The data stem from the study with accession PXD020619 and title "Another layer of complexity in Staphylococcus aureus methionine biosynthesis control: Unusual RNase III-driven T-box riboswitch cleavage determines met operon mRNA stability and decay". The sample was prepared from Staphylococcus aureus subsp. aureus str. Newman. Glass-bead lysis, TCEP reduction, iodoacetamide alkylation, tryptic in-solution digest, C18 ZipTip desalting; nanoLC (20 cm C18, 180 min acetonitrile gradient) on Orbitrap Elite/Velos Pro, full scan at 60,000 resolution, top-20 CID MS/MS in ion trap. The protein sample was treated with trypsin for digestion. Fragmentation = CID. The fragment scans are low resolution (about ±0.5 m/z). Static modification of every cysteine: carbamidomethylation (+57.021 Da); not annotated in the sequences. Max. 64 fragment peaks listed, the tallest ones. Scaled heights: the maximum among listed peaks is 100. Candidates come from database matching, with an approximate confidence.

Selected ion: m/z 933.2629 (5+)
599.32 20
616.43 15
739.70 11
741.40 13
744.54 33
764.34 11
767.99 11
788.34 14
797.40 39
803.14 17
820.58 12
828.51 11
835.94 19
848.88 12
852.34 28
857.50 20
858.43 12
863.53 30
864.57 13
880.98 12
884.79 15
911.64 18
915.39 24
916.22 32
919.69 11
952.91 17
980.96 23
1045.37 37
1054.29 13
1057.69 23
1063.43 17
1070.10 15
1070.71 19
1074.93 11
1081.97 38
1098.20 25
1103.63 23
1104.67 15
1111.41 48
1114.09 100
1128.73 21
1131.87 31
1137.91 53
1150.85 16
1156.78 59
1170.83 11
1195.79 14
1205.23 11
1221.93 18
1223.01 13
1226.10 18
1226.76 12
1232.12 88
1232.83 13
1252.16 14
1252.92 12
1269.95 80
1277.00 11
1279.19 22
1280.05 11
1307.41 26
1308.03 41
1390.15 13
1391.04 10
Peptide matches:
#1 AK[Label:13C(6)15N(2)]ELK[Label:13C(6)15N(2)]EEHGYFEPQQFENPANPEVHELTTGPELLQQFEGK[Label:13C(6)15N(2)] [probable, 90%]
Elemental formula: C190[13C]18H309N47[15N]6O68; Theoretical neutral mass: 4661.2776 Da; Mass error: +0.1 ppm; Matched intensity: 20%; Backbone bonds with an ion: 8 of 39; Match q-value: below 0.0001; Residues whose order the peaks leave open: A1-Q15, F16-E17, P19-A20, P22-L33, Q36-K40
Explained peaks:
  616.43 y5+
  744.54 y6+
  857.50 y7+
  1137.91 y20++
  916.22 b15++
  1054.29 b17++
  1111.41 b18++
  797.40 b20+++
  1252.16 b21++
  599.32 y5-NH3+ or y10++
  858.43 y7+ isotope